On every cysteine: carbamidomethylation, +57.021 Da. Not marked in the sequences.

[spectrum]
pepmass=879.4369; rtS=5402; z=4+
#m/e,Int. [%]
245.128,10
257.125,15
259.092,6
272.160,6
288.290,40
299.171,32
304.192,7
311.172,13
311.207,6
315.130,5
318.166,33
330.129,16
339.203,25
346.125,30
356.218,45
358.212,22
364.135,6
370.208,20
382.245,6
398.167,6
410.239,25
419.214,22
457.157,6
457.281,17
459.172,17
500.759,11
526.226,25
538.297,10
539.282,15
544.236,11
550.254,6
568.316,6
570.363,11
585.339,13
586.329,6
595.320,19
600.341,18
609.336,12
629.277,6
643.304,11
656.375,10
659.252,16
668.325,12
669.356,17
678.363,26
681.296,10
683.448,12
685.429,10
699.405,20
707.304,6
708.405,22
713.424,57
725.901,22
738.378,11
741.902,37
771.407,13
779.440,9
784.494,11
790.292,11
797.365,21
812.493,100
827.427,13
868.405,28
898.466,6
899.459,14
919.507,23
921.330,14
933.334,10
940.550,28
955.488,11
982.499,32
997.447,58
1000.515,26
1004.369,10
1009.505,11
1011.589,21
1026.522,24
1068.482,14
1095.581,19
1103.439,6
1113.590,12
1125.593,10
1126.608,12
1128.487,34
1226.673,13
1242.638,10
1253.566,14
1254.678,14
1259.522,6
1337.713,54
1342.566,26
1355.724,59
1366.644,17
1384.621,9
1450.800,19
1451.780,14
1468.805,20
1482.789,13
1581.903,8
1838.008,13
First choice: LLEPFLVQADQTILGQAPAAVAEEEAEMMTLGE (0.99)
Modifications: none; Molecular formula: C154H248N36O53S2; Intensity explained: 48%; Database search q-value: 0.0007; Neutral mass: 3513.718 Da; Residues whose order the peaks leave open: L1-E3, P4-F5, G15-A17, P18-E27, L31-E33
Fragment assignments: 812.493 is b7, 1355.724 is b12, 713.424 is b6, 1337.713 is b12-H2O, 356.218 is b3, 318.166 is y3, 299.171 is VQA internal, 346.125 is MMT-H2O internal, 940.550 is b8, 410.239 is PAAVA internal, 339.203 is PAAV internal, 358.212 is PFL internal, 419.214 is y4, 1011.589 is b9, 1468.805 is b13, 370.208 is LGQA internal, 1450.800 is b13-H2O, 600.341 is b5, 459.172 is AEEE internal, 457.281 is PFLV internal, 330.129 is AEE internal, 257.125 is GQA internal, 539.282 is PAAVAE internal, 1254.678 is b11, 1451.780 is b13-NH3, 311.172 is APAA internal, 1226.673 is a11, 585.339 is PFLVQ internal, 1838.008 is b17, 1126.608 is b10, 784.494 is a7, 656.375 is PFLVQA internal, 681.296 is y6, 685.429 is a6, 1581.903 is b14, 364.135 is MMT internal, 272.160 is TLG internal, 550.254 is y5, 315.130 is QAD internal

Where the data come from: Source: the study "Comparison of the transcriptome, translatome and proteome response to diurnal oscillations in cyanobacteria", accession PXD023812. Derived from Synechocystis sp. PCC 6803 substr. GT-I. The sample: strain: PCC 6803 substrain GT-I; material: cells; medium: BG-11; setting: turbidostat photobioreactor, artificial day-night light regime, 7% CO2. The sample was digested using trypsin. Instrument: Q Exactive HF (fragmentation by HCD).